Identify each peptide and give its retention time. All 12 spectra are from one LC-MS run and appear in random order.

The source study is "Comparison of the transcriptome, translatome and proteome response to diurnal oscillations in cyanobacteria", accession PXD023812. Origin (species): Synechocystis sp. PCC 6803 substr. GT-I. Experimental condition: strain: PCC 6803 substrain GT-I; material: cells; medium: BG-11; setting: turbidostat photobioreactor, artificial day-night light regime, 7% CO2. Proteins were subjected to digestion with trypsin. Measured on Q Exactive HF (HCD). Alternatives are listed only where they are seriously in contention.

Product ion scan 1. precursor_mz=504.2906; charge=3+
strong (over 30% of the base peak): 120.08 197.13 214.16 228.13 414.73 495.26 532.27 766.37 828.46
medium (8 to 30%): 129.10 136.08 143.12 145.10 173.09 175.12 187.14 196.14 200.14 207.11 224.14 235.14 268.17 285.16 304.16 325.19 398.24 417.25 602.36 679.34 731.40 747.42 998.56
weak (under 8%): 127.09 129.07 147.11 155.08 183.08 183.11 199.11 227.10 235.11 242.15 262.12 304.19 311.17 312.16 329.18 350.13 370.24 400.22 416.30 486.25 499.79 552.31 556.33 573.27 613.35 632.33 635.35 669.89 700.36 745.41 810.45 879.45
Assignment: ATINIGIPEADRIK (confidence 0.99)
Identified fragments: 828.46 is y7; 414.73 is y7(2+); 285.16 is int(NIG); 173.09 is b2; 998.56 is y9; 200.14 is y3-NH3(2+); 145.10 is a2; 602.36 is y5; 731.40 is y6; 398.24 is int(INIG); 268.17 is b3-H2O; 129.10 is y1-H2O; 416.30 is y3; 155.08 is b2-H2O; 613.35 is y11(2+); 810.45 is y7-H2O; 329.18 is int(TIN); 499.79 is y9(2+); 311.17 is int(TIN-H2O); 669.89 is y12(2+); 552.31 is b6-H2O; 147.11 is y1; 400.22 is b4; 556.33 is y10(2+)
Elution time: 39.9 minutes

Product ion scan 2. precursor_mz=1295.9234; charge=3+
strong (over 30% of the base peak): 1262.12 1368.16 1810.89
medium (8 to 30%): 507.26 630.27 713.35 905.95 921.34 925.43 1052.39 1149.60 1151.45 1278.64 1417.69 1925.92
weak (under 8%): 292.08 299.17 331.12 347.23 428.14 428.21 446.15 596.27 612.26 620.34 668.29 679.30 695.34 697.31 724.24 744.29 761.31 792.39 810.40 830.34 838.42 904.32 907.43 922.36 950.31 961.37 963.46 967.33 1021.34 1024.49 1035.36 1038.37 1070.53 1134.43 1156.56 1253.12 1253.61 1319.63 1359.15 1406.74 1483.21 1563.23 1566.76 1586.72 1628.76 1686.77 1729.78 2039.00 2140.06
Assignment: AINESDMC[+57.0215]MVPDPNTATIDPFC[+57.0215]KEPTLSMIC[+57.0215]SIK (confidence 0.99)
Identified fragments: 1368.16 is y24(2+); 1262.12 is y22(2+); 1810.89 is y15; 1149.60 is y10; 1417.69 is y25(2+); 905.95 is y15(2+); 1925.92 is y16; 1151.45 is b10; 1052.39 is b9; 630.27 is b6; 921.34 is b8; 507.26 is y4; 1278.64 is y11; 761.31 is b7; 446.15 is int(NESD); 299.17 is b3; 838.42 is y7; 1483.21 is y26(2+); 428.21 is b4; 1563.23 is y27(2+); 1359.15 is y24-H2O(2+); 1253.61 is y22-NH3(2+); 1134.43 is b10-NH3; 904.32 is b8-NH3; 1035.36 is b9-NH3; 596.27 is int(PDPNTA); 620.34 is y5; 963.46 is y16(2+); 2140.06 is y18; 331.12 is int(NES); 1070.53 is y18(2+); 744.29 is b7-NH3; 612.26 is b6-H2O; 1628.76 is y28(2+); 1319.63 is y23(2+); 1729.78 is y30(2+); 1156.56 is y20(2+); 1406.74 is y12; 2039.00 is y17; 347.23 is y3; 1253.12 is y22-H2O(2+); 292.08 is int(MC[+57.0215]); 1566.76 is y13
Elution time: 59.4 minutes

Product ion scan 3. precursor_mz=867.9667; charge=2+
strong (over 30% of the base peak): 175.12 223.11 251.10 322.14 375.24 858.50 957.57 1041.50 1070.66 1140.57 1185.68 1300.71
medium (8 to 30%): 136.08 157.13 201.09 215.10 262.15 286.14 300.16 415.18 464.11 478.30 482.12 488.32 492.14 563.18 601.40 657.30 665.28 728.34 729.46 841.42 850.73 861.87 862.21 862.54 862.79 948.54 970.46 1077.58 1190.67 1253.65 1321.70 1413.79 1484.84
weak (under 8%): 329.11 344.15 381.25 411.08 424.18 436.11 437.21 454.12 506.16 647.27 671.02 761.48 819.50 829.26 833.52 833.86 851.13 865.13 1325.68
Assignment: SYALDDLVEQLILSR (confidence 0.99)
Identified fragments: 1300.71 is y11; 957.57 is y8; 322.14 is b3; 858.50 is y7; 251.10 is b2; 223.11 is a2; 1185.68 is y10; 375.24 is y3; 1070.66 is y9; 175.12 is y1; 1413.79 is y12; 729.46 is y6; 488.32 is y4; 1484.84 is y13; 262.15 is y2; 601.40 is y5; 136.08 is Y immonium; 300.16 is int(ALD); 665.28 is b6; 344.15 is int(LDD); 647.27 is b6-H2O
Probably co-isolated: VDAEMLEELEVFLAK [z=2] - 215.10 is b2; 286.14 is b3; 415.18 is b4; 478.30 is y4; 819.50 is y7; 948.54 is y8; 1077.58 is y9; 1190.67 is y10; 1321.70 is y11
Elution time: 74.8 minutes

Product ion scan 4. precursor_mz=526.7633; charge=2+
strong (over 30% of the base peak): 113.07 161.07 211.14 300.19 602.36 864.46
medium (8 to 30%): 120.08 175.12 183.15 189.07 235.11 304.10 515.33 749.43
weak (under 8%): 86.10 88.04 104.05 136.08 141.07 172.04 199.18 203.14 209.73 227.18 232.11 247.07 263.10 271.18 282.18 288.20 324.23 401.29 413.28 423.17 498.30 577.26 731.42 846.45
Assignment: GMDFSNILR (confidence 0.99)
Identified fragments: 864.46 is y7; 161.07 is a2; 602.36 is y5; 749.43 is y6; 189.07 is b2; 304.10 is b3; 175.12 is y1; 235.11 is int(FS); 120.08 is F immonium; 515.33 is y4; 199.18 is int(IL-CO); 86.10 is L/I immonium; 288.20 is y2; 227.18 is int(IL); 247.07 is int(MD); 104.05 is M immonium; 401.29 is y3; 263.10 is int(DF); 846.45 is y7-H2O; 271.18 is y2-NH3; 88.04 is D immonium; 498.30 is y4-NH3; 731.42 is y6-H2O
Elution time: 50.3 minutes

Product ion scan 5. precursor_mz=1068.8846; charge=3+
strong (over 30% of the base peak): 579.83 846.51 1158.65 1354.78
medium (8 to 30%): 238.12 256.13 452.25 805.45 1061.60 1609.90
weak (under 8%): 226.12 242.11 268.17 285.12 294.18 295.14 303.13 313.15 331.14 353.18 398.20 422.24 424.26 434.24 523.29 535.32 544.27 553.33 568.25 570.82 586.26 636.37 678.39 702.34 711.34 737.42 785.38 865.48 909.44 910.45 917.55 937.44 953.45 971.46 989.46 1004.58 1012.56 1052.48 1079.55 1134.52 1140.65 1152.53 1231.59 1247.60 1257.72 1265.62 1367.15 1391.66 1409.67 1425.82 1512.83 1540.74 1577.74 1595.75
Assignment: SQSLQGTTWYISGWPSAPVPGSAPITLQFK (confidence 0.99)
Identified fragments: 1158.65 is y11; 1354.78 is y13; 579.83 is y11(2+); 846.51 is y7; 1609.90 is y16; 238.12 is int(PSA-H2O); 452.25 is int(PSAPV); 805.45 is y16(2+); 256.13 is int(PSA); 1061.60 is y10; 636.37 is y5; 313.15 is int(PGSA); 917.55 is y8; 1134.52 is b10-H2O; 1577.74 is b14-H2O; 1595.75 is b14; 1152.53 is b10; 398.20 is b4-H2O; 1004.58 is y9; 971.46 is b9-H2O; 285.12 is b3-H2O; 242.11 is int(PGS); 353.18 is int(PSAP); 294.18 is y2; 1391.66 is b13-H2O; 1265.62 is b11; 785.38 is b8-H2O; 1425.82 is y14; 1247.60 is b11-H2O; 544.27 is b5; 1409.67 is b13; 422.24 is y3; 989.46 is b9; 535.32 is y4; 1257.72 is y12; 570.82 is y11-H2O(2+); 331.14 is int(SGW); 303.13 is b3; 268.17 is y4(2+); 1512.83 is y15; 553.33 is int(PITLQ); 702.34 is b7; 523.29 is int(PGSAPI)
Elution time: 66.8 minutes

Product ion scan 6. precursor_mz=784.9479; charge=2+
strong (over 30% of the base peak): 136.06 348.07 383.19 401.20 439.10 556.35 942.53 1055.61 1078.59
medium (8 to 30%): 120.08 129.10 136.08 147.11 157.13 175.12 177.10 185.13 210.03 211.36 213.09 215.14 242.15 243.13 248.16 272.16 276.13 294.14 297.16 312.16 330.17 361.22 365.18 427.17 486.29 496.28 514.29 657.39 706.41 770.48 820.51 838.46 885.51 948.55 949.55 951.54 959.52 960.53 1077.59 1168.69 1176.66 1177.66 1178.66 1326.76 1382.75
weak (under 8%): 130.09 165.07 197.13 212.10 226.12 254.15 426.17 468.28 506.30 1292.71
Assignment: ELSAILGDITPAQLK (confidence 0.99)
Identified fragments: 942.53 is y9; 1055.61 is y10; 556.35 is y5; 383.19 is b4-H2O; 401.20 is b4; 657.39 is y6; 514.29 is b5; 215.14 is a2; 242.15 is int(QL); 185.13 is int(AI); 243.13 is b2; 312.16 is b3-H2O; 157.13 is int(AI-CO); 496.28 is b5-H2O; 885.51 is y8; 1168.69 is y11; 770.48 is y7; 147.11 is y1; 330.17 is b3; 272.16 is int(LSA); 297.16 is int(PAQ); 129.10 is y1-H2O; 486.29 is a5; 1326.76 is y13; 254.15 is int(LSA-H2O); 130.09 is y1-NH3
Elution time: 57.8 minutes

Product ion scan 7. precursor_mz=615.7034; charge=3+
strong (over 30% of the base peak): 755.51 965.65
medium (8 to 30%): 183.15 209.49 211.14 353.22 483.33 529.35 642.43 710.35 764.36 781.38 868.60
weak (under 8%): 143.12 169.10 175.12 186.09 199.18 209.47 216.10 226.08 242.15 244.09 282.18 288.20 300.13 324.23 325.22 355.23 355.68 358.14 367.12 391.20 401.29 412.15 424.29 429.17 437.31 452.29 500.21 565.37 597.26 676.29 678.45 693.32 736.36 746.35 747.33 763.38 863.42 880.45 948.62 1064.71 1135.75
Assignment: ANNEPALAVPLLLQIIR (confidence 0.99)
Identified fragments: 965.65 is y8; 755.51 is y6; 483.33 is y8(2+); 642.43 is y5; 781.38 is b8; 183.15 is int(PL-CO); 211.14 is int(PL); 868.60 is y7; 529.35 is y4; 710.35 is b7; 764.36 is b8-NH3; 353.22 is int(PALA); 597.26 is b6; 880.45 is b9; 175.12 is y1; 324.23 is int(PLL); 452.29 is int(PALAV); 288.20 is y2; 401.29 is y3; 863.42 is b9-NH3; 693.32 is b7-NH3; 429.17 is b4; 282.18 is int(PAL); 169.10 is int(PA); 186.09 is b2; 1064.71 is y9; 678.45 is int(PLLLQI); 300.13 is b3; 437.31 is int(PLLL); 244.09 is int(NE); 565.37 is int(PLLLQ); 412.15 is b4-NH3; 1135.75 is y10; 242.15 is int(LQ); 355.23 is int(LLQ); 358.14 is int(NNE); 226.08 is int(NE-H2O); 948.62 is y8-NH3; 763.38 is b8-H2O; 216.10 is int(NE-CO)
Elution time: 73.4 minutes

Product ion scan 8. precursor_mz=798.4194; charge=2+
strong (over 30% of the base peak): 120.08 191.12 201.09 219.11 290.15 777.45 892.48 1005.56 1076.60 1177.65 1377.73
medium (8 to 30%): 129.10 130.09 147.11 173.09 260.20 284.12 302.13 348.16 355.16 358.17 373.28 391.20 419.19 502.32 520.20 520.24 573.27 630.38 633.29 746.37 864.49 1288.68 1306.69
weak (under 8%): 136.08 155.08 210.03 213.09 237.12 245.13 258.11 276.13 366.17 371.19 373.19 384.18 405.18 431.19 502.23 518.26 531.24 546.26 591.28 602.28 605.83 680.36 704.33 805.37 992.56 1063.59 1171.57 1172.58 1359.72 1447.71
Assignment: AFAETALDFQELLK (confidence 0.99)
Identified fragments: 219.11 is b2; 191.12 is a2; 1005.56 is y8; 120.08 is F immonium; 1177.65 is y10; 892.48 is y7; 1076.60 is y9; 290.15 is b3; 1377.73 is y12; 201.09 is int(AE); 777.45 is y6; 147.11 is y1; 1306.69 is y11; 284.12 is int(AET-H2O); 302.13 is int(AET); 260.20 is y2; 373.28 is y3; 502.32 is y4; 348.16 is int(FAE); 130.09 is y1-NH3; 173.09 is int(TA); 630.38 is y5; 573.27 is b6-H2O; 129.10 is y1-H2O; 419.19 is b4; 391.20 is a4; 520.20 is int(DFQE); 1288.68 is y11-H2O; 520.24 is b5; 591.28 is b6; 502.23 is b5-H2O; 680.36 is y12-H2O(2+); 1359.72 is y12-H2O; 405.18 is int(FQE); 518.26 is int(FQEL); 276.13 is int(FQ); 371.19 is int(QEL); 155.08 is int(TA-H2O); 258.11 is int(QE)
Elution time: 61.9 minutes

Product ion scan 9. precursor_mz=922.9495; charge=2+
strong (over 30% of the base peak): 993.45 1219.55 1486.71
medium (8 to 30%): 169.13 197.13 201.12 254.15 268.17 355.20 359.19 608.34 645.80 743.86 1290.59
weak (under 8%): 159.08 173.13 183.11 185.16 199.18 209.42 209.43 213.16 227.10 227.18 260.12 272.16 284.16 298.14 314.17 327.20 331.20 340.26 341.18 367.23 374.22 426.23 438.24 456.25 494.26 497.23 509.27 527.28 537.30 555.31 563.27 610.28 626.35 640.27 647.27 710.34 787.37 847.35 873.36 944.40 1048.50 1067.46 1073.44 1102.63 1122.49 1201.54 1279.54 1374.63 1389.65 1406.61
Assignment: VTASPVAPEPGEFTDAEK (confidence 0.99)
Identified fragments: 1219.55 is y11; 993.45 is y9; 1486.71 is y14; 1290.59 is y12; 268.17 is int(PVA); 743.86 is y14(2+); 254.15 is b3-H2O; 197.13 is int(PV); 169.13 is int(PV-CO); 359.19 is b4; 355.20 is int(ASPV); 201.12 is b2; 608.34 is b7-H2O; 645.80 is y12(2+); 626.35 is b7; 341.18 is b4-H2O; 183.11 is b2-H2O; 710.34 is y6; 1389.65 is y13; 456.25 is b5; 284.16 is int(SPV); 555.31 is b6; 610.28 is y11(2+); 537.30 is b6-H2O; 1201.54 is y11-H2O; 647.27 is int(PGEFTD); 1122.49 is y10; 438.24 is b5-H2O; 173.13 is a2; 227.10 is int(PE); 272.16 is b3; 260.12 is int(TAS); 331.20 is a4; 159.08 is int(AS); 494.26 is int(PVAPE); 563.27 is y5; 497.23 is y9(2+); 787.37 is y15(2+); 298.14 is int(APE)
Elution time: 38.2 minutes

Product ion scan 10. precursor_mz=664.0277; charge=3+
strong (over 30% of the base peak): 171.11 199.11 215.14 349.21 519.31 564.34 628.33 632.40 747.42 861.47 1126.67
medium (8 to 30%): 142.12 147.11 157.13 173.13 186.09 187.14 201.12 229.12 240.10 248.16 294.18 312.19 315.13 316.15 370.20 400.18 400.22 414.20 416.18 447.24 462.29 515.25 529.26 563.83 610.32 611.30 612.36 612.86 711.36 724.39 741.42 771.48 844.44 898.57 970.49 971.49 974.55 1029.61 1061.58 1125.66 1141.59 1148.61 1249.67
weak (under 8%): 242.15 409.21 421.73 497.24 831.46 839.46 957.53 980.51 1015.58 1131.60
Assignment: ITNAEVLTSSLNDLGITTK (confidence 0.99)
Identified fragments: 861.47 is y8; 519.31 is y5; 349.21 is y3; 628.33 is b6; 632.40 is y6; 747.42 is y7; 171.11 is int(LG); 215.14 is b2; 974.55 is y9; 173.13 is int(SL-CO); 147.11 is y1; 1148.61 is y11; 187.14 is a2; 1061.58 is y10; 201.12 is int(SL); 741.42 is b7; 315.13 is int(NAE); 529.26 is b5; 1249.67 is y12; 248.16 is y2; 416.18 is int(TNAE); 610.32 is b6-H2O; 844.44 is y8-NH3; 186.09 is int(NA); 414.20 is int(NAEV); 611.30 is b6-NH3; 400.22 is b4; 462.29 is y4; 724.39 is b7-NH3; 400.18 is int(NDLG); 229.12 is int(EV); 831.46 is y16(2+); 957.53 is y9-NH3; 1131.60 is y11-NH3
Elution time: 56.7 minutes

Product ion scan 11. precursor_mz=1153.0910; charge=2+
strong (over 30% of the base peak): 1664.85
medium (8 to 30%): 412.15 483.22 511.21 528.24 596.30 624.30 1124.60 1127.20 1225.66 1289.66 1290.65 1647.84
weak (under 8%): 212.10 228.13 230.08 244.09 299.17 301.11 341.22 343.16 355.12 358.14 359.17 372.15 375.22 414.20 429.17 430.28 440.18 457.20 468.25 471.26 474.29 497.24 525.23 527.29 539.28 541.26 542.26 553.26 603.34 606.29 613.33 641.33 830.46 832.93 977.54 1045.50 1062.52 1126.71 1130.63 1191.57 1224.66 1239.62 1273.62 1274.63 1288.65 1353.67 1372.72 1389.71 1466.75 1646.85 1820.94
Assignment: IANDAGVPTLNDFFNLEVVEK (confidence 0.99)
Identified fragments: 1664.85 is y14; 624.30 is b7-NH3; 1647.84 is y14-NH3; 1124.60 is y9; 414.20 is b4; 542.26 is b6; 641.33 is b7; 301.11 is int(AND); 1353.67 is y11; 832.93 is y14(2+); 525.23 is b6-NH3; 613.33 is a7; 1820.94 is y16; 1466.75 is y12; 343.16 is int(LND); 299.17 is b3; 830.46 is y7; 358.14 is int(NDAG); 977.54 is y8; 372.15 is int(ANDA); 228.13 is int(LN); 1646.85 is y14-H2O; 1239.62 is y10; 375.22 is y3; 541.26 is int(PTLND); 474.29 is y4; 244.09 is int(DAG); 603.34 is y5; 230.08 is int(ND)
Elution time: 67.6 minutes

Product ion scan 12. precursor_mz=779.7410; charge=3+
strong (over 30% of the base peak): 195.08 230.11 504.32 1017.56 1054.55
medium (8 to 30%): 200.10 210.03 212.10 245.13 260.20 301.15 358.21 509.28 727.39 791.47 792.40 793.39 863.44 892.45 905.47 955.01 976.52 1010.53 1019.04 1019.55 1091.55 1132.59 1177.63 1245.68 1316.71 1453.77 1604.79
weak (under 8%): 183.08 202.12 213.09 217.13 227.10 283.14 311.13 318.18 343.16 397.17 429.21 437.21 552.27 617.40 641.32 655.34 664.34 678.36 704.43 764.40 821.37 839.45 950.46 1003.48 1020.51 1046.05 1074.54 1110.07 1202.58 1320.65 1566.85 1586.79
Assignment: TQAQVDQLHALDPESSLPFIK (confidence 0.99)
Identified fragments: 230.11 is b2; 1017.56 is y9; 504.32 is y4; 1054.55 is y19(2+); 301.15 is b3; 955.01 is y17(2+); 1316.71 is y12; 1132.59 is y10; 1245.68 is y11; 1453.77 is y13; 905.47 is y16(2+); 245.13 is int(PF); 1010.53 is y18-NH3(2+); 791.47 is y7; 1019.04 is y18(2+); 509.28 is y9(2+); 727.39 is y13(2+); 260.20 is y2; 200.10 is int(QA); 358.21 is int(LPF); 212.10 is b2-H2O; 429.21 is b4; 202.12 is a2; 1074.54 is b10-H2O; 227.10 is int(PE); 1110.07 is y20-NH3(2+); 437.21 is int(HALD); 283.14 is b3-H2O; 1320.65 is b12; 213.09 is b2-NH3; 1046.05 is y19-NH3(2+); 217.13 is int(PF-CO); 617.40 is y5; 1566.85 is y14; 704.43 is y6; 343.16 is int(QVD)
Elution time: 52.1 minutes